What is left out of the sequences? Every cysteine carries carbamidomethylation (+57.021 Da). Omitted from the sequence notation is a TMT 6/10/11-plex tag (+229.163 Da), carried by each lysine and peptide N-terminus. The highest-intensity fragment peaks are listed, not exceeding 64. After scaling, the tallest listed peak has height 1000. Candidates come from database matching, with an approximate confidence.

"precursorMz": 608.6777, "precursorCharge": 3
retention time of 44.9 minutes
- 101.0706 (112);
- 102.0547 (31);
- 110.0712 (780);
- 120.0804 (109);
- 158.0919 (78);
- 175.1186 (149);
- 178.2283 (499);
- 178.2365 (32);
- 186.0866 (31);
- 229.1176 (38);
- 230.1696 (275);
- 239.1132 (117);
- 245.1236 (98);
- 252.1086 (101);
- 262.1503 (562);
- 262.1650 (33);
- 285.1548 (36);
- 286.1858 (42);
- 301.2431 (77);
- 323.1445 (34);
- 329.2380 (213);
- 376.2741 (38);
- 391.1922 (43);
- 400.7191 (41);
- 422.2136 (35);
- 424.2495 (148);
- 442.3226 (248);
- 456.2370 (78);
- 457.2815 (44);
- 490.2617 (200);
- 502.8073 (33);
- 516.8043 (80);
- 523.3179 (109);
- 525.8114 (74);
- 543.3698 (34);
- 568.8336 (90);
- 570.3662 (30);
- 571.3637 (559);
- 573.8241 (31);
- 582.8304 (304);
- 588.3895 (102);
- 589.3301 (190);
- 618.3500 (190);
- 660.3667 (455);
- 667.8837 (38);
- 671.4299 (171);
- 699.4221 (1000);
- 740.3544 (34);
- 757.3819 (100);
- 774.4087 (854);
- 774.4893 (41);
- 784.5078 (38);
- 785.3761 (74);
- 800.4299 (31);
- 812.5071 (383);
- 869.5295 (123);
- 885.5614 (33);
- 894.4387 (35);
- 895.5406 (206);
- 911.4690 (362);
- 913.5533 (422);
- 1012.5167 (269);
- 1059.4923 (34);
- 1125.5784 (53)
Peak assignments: y1 (175.1186) | y2 (262.1503) | y3 (391.1922) | y4 (490.2617) | y5 (589.3301) | y6 (660.3667) | y7 (774.4087) | y8 (911.4690) | y8²⁺ (456.2370) | y9 (1012.5167) | b1 (329.2380) | b2 (442.3226) | b3 (571.3637) | b4 (699.4221) | b5 (812.5071) | b6 (913.5533) | b7²⁺ (525.8114) | b8²⁺ (582.8304) | b9²⁺ (618.3500) | b10²⁺ (667.8837) | y1-NH3 (158.0919) | y2-NH3 (245.1236) | y7-NH3 (757.3819) | y8-NH3 (894.4387) | b6-H2O (895.5406) | b7-H2O²⁺ (516.8043) | b8-H2O²⁺ (573.8241) | a1 (301.2431) | a3 (543.3698) | a4 (671.4299) | a5 (784.5078) | a6 (885.5614) | internal NA (186.0866) | internal VE (229.1176) | internal TH (239.1132) | internal HN (252.1086) | internal NAV (285.1548) | internal HNA (323.1445) | internal HNAV (422.2136) | imm(Q) (101.0706) | imm(E) (102.0547) | imm(H) (110.0712) | intact tag (230.1696)
Sequence: VLEQLTHNAVVESR
Reliability: 99%
PTMs: only the fixed ones
Monoisotopic mass: 1823.0104 Da
Precursor mass error: +0.5 ppm
Backbone bonds with an ion: 13 of 13
From protein: Intraflagellar transport protein 122 homolog (Ift122, A0ABK0LHF1)
Residues: 908-921

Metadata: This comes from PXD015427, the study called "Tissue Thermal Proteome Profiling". Material from Rattus norvegicus was analysed. Digestion of the proteins employed trypsin. Acquired on Q Exactive with HCD.